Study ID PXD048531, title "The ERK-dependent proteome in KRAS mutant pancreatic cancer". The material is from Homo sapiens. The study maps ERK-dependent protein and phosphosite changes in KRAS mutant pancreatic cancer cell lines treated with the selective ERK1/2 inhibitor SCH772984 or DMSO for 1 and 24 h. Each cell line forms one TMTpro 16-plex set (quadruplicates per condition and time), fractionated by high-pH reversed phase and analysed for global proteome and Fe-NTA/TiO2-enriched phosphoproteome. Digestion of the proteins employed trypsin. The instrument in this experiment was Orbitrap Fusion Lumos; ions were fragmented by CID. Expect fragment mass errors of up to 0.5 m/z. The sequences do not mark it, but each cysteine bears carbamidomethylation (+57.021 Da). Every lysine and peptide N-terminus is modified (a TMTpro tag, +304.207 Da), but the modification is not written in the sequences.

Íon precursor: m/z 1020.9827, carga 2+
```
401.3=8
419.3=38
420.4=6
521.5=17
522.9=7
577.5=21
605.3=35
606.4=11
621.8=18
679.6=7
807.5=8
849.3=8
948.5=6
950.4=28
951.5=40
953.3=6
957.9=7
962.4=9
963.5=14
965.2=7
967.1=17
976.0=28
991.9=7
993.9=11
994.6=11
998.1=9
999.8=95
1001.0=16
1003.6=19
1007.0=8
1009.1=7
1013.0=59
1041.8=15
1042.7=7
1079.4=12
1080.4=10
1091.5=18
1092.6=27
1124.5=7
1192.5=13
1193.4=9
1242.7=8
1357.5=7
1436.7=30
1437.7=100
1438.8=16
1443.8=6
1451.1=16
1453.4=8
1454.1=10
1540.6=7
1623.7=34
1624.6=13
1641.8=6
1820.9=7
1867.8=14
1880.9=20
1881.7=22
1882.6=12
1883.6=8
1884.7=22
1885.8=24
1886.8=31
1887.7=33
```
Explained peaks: 401.3 = y3 +PER, 950.4 = y8, 1079.4 = y9 +E, 1192.5 = y10 +L, 1436.7 = y12 +PF, 419.3 = b1 +N, 605.3 = b2 +W, 1091.5 = b6, 1623.7 = b11-NH3, 577.5 = a2, 420.4 = b1 isotope, 606.4 = b2 isotope, 1080.4 = y9 isotope, 1193.4 = y10 isotope, 1624.6 = b11-NH3 isotope
Top candidate: NWPFLEGCACTPER
Match confidence: 0.90
Modifications: only the fixed ones
Theoretical neutral mass: 2039.9518 Da
Backbone bonds with an ion: 6 of 13
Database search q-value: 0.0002
Source protein: Baculoviral IAP repeat-containing protein 5 (BIRC5, O15392)
Residues: 24-37
Measured neutral mass: 2039.951 Da
Residues whose order the peaks leave open: P3-F4, G7-T11, P12-R14